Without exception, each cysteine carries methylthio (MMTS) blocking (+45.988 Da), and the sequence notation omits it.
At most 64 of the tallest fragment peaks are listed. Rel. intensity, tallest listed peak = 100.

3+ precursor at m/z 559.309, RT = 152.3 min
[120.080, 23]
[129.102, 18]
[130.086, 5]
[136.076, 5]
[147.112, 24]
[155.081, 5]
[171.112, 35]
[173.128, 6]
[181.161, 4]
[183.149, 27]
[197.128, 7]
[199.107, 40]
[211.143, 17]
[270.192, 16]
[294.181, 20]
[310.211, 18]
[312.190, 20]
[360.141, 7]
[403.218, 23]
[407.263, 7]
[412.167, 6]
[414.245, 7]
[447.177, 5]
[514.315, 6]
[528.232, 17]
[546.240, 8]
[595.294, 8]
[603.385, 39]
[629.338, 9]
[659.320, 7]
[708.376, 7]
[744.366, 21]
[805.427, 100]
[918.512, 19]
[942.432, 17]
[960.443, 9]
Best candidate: RLPFDDESIPVLFK (90%)
Chemical formula: C79H122N18O22 | Calculated monoisotopic mass: 1674.8981 Da | Explained intensity: 38% | Source protein: Carbon catabolite-derepressing protein kinase (SNF1, P06782) | Neutral mass: 1674.905 Da | Stretches of unproven order: R1-L2, P3-F4, E7-S8, P10-V11
Matched peaks:
mz,ion
120.080,imm(F)
129.102,y1-H2O
130.086,y1-NH3
147.112,y1
270.192,b2
294.181,y2
310.211,int(IPV)
407.263,y3
514.315,b4
603.385,y5
629.338,b5
744.366,b6
942.432,b8-H2O
960.443,b8
Likely interfering peptide: TPLPLCSVIK (2+, m/z 558.81): b2 199.107, b3 312.190, y5 595.294, y6 708.376, y7 805.427, y8 918.512

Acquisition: Biological source: Saccharomyces cerevisiae. Sample details: material: whole cell lysate, affinity pulldown eluate; medium: YPD; time: mid-exponential phase. Peptides were generated by digestion with trypsin. The peptides were measured on Q Exactive.